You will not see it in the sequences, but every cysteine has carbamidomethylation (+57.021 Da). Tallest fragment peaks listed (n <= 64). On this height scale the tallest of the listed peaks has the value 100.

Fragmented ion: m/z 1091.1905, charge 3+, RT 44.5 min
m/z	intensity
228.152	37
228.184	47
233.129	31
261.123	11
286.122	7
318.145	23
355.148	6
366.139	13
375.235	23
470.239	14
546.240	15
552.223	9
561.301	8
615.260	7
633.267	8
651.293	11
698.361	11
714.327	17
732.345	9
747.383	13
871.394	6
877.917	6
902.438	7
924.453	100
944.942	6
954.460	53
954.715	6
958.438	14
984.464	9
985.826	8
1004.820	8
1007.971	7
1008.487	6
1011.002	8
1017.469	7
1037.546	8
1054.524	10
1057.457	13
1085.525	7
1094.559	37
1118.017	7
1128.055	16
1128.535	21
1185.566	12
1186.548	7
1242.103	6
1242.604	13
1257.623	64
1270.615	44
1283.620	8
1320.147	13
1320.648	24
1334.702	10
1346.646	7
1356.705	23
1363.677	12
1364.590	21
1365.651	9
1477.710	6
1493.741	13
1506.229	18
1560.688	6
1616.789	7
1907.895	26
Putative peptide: PYGPMSVGLDFSLPGMEHVYGIPEHADSLR
Estimated confidence: 0.99
Modifications: none
Explained intensity: 74%
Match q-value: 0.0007
Protein match: Neutral alpha-glucosidase AB (GANAB, F7C4H8)
Location: 260-289
Taxon: Equus caballus
Neutral mass: 3270.550 Da
Stretches of unproven order: P1-Y2, P4-M5, P14-E17, P23-E24, A26-D27, S28-R30
Assigned peaks:
228.152	37	?
228.184	47	?
233.129	31	a2
261.123	11	b2
286.122	7	internal GPM
318.145	23	b3
355.148	6	?
366.139	13	?
375.235	23	y3
470.239	14	?
546.240	15	b5
552.223	9	internal PGMEH
561.301	8	y5
615.260	7	b6-H2O
633.267	8	b6
651.293	11	internal PGMEHV
698.361	11	y6
714.327	17	b7-H2O
732.345	9	b7
747.383	13	y13++
871.394	6	?
877.917	6	?
902.438	7	b9
924.453	100	y8
944.942	6	?
954.460	53	y17++
954.715	6	?
958.438	14	b18++
984.464	9	?
985.826	8	?
1004.820	8	?
1007.971	7	b19++
1008.487	6	?
1011.002	8	y18++
1017.469	7	b10
1037.546	8	y9
1054.524	10	y19++
1057.457	13	?
1085.525	7	precursor-NH3+++
1094.559	37	y10
1118.017	7	b21++
1128.055	16	y20++
1128.535	21	?
1185.566	12	y21++
1186.548	7	?
1242.103	6	y22++
1242.604	13	y22++ isotope
1257.623	64	y11
1270.615	44	y23++
1283.620	8	?
1320.147	13	y24++
1320.648	24	y24++ isotope
1334.702	10	?
1346.646	7	b13-H2O
1356.705	23	y12
1363.677	12	y25++
1364.590	21	?
1365.651	9	?
1477.710	6	y27++
1493.741	13	y13
1506.229	18	y28++
1560.688	6	?
1616.789	7	?
1907.895	26	y17

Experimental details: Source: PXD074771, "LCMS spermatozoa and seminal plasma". The sample originates from Equus caballus. Experimental condition: material: seminal plasma. Digestion protease: trypsin. The instrument was Q Exactive HF, and the fragmentation method was HCD.